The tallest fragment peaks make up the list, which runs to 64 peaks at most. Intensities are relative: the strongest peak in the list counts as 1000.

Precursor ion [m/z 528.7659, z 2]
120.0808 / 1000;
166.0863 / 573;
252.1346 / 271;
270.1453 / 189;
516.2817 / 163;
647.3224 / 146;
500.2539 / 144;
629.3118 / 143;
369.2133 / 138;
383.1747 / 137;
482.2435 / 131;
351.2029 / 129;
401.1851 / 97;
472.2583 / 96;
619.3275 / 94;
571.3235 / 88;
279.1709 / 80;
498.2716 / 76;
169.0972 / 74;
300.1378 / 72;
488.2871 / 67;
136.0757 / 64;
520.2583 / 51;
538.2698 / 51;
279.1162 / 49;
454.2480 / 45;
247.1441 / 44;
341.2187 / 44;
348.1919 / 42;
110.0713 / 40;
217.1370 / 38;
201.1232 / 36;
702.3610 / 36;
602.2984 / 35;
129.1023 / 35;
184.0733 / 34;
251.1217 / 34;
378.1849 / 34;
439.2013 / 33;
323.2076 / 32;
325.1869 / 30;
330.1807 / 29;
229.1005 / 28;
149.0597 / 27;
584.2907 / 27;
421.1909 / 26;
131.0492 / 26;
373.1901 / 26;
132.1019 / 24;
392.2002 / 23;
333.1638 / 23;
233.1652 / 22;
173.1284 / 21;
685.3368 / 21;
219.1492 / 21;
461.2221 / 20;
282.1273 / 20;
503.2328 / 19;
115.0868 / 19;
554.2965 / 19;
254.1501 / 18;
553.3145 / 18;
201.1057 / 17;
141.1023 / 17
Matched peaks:
166.09  y1 +F
279.17  y2 +L
229.10  b2 +MP
300.14  b3 +A
401.19  b4 +T
500.25  b5 +V
647.32  b6 +F
392.20  y3-H2O
282.13  b3-H2O
383.17  b4-H2O
482.24  b5-H2O
629.31  b6-H2O
201.11  a2
373.19  a4
472.26  a5
619.33  a6
520.26  parent-NH3 2+
141.10  int. PA-CO
169.10  int. PA
173.13  int. TV-CO
201.12  int. TV
219.15  int. VF-CO
247.14  int. VF
251.12  int. FM-CO
252.13  int. PAT-H2O
270.15  int. PAT
279.12  int. FM
330.18  int. TVF-H2O
348.19  int. TVF
369.21  int. PATV
378.18  int. VFM
516.28  int. PATVF
120.08  imm(F)
Proposed peptide: MPATVFMLF - secure
Modified residues: none
Precursor error: -1.1 ppm
Protein: Transmembrane protein 33 (TMEM33, P57088)
Order not fixed by the main ion series: M1-P2

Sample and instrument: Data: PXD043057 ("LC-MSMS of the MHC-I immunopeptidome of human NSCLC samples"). The sample was obtained from Homo sapiens. Conditions of this sample: material: lung tumor tissue; clinical group: non-small cell lung carcinoma; extract: MHC class I immunoprecipitation (W6/32), eluted peptides. The spectra come from peptides that were not subjected to protease digestion. Instrument: orbitrap.